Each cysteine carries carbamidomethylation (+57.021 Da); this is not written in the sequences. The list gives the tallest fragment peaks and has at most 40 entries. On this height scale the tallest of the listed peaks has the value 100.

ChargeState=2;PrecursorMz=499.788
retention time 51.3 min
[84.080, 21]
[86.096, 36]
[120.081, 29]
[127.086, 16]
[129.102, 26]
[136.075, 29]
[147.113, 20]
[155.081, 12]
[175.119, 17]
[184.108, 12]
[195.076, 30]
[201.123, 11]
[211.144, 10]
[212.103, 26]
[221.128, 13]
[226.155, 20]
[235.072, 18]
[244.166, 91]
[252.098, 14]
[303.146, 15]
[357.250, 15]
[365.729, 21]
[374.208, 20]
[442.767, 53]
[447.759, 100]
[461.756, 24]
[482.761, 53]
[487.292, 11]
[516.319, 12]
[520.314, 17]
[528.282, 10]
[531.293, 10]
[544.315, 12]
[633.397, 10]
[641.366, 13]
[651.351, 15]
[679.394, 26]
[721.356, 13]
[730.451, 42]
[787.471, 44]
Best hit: NPGPLYLPK, probability 99%
Chemical formula: C48H75N11O12
Monoisotopic mass: 997.5597 Da
Share of listed intensity explained: 63%
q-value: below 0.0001
Taxon: Pisum sativum
Residues whose order the peaks leave open: none
Fragment ions:
mz,ion
84.080,K-NH3 immonium
86.096,L/I immonium
127.086,int. PG-CO
129.102,y1-H2O
136.075,Y immonium
147.113,y1
155.081,int. PG
184.108,a2
195.076,b2-NH3
211.144,int. PL
212.103,b2
226.155,y2-H2O
244.166,y2
252.098,b3-NH3
357.250,y3
365.729,y6 2+
374.208,int. PLY
442.767,y8 2+
487.292,int. PLYL
520.314,y4
528.282,int. PGPLY
633.397,y5
641.366,int. PGPLYL
730.451,y6
787.471,y7

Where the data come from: The analysed material came from Lathyrus oleraceus. Recorded for this sample: material: chloroplast membrane fraction; extract: sucrose gradient membrane fraction, in-gel tryptic digest. Digestion of the proteins employed trypsin. MS/MS acquired on Orbitrap Eclipse.